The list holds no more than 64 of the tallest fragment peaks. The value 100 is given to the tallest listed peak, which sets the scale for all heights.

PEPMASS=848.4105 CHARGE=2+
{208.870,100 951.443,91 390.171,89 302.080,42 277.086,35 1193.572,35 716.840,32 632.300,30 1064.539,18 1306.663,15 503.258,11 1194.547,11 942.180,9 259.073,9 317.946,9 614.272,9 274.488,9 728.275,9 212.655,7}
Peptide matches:
1) M[+15.9949]ELIELPGYTQEEK (confidence 90%)
Modified residues: oxidation on M1; Elemental formula: C74H118N16O27S; Intensity explained: 58%; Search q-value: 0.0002; Precursor neutral mass: 1694.806 Da
Peak assignments:
{208.870,100 [unknown] 951.443,91 [y8] 390.171,89 [b3] 302.080,42 [unknown] 277.086,35 [b2] 1193.572,35 [y10] 716.840,32 [unknown] 632.300,30 [b5] 1064.539,18 [y9] 1306.663,15 [y11] 503.258,11 [b4] 1194.547,11 [unknown] 942.180,9 [unknown] 259.073,9 [b2-H2O] 317.946,9 [unknown] 614.272,9 [unknown] 274.488,9 [unknown] 728.275,9 [unknown] 212.655,7 [unknown]}

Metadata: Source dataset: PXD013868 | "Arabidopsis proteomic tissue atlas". Organism of origin: Arabidopsis thaliana. Sample conditions: strain: Columbia-0; genotype: wild type. Proteins were digested with trypsin. Instrument used: Q Exactive HF. Fragmentation used: HCD.